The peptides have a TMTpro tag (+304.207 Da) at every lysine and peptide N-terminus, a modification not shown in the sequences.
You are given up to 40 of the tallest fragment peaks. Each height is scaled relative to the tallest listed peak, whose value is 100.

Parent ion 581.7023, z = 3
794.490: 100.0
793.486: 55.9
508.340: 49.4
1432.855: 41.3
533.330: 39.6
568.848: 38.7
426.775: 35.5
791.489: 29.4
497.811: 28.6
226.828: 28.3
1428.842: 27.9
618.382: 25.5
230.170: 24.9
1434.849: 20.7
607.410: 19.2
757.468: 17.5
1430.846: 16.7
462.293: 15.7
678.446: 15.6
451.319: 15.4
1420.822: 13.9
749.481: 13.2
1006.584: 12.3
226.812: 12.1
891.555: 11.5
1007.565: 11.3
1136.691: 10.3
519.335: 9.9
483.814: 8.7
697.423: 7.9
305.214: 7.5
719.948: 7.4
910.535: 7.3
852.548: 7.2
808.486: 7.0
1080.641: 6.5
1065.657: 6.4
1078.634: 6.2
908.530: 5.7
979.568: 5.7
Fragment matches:
mz,ion
305.21,tag ion
426.78,b(2)++
451.32,y(1)
462.29,b(3)++
497.81,b(4)++
508.34,y(2)
533.33,b(5)++
568.85,b(6)++
607.41,y(3)
618.38,b(7)++
678.45,y(4)
749.48,y(5)
852.55,b(2)
891.56,y(7)
1006.58,y(8)
1065.66,b(5)
1136.69,b(6)
First choice: KDAAAAVGK
Est. probability: 99%
Calculated monoisotopic mass: 1742.0872 Da; Intensity explained: 43%; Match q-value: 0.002; Neutral mass: 1742.085 Da

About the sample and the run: The enzyme used for digestion was trypsin. The instrument used was Orbitrap Fusion Lumos.